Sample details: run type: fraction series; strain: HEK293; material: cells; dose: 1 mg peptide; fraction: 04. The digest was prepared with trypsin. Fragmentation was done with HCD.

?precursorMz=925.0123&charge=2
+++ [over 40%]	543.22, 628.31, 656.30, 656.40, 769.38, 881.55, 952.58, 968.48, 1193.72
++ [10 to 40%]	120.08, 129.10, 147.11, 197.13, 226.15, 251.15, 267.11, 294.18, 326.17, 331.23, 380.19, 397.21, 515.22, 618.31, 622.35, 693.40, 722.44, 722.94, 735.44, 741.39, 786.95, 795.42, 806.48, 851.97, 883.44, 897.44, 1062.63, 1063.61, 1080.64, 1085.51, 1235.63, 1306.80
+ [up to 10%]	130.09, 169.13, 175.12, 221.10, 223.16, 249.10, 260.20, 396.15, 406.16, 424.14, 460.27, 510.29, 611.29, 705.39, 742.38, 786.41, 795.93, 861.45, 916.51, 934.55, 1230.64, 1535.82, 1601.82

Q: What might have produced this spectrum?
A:
#1 FQ[+0.9840]EHIIQAPKPVEAIK 0.99

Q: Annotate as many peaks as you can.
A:
120.08,imm. F
129.10,y1-H2O
130.09,y1-NH3
147.11,y1
169.13,internal PV-CO
197.13,internal PV
223.16,internal HI-CO
226.15,internal PK
249.10,internal EH-H2O
251.15,internal HI
260.20,y2
267.11,internal EH
326.17,internal PVE
331.23,y3
380.19,internal EHI
396.15,internal Q[+0.9840]EH
397.21,internal PVEA
406.16,b3
460.27,y4
510.29,internal PVEAI
515.22,a4
543.22,b4
622.35,internal PKPVEA
628.31,a5
656.30,b5
656.40,y6
722.44,y13(2+)
722.94,y13(2+) 13C
741.39,a6
769.38,b6
786.41,b14-H2O(2+)
786.95,y14(2+)
795.42,b14(2+)
851.97,b15(2+)
881.55,y8
897.44,b7
916.51,p-NH3(2+)
952.58,y9
968.48,b8
1062.63,y10-H2O
1063.61,y10-NH3
1080.64,y10
1193.72,y11
1306.80,y12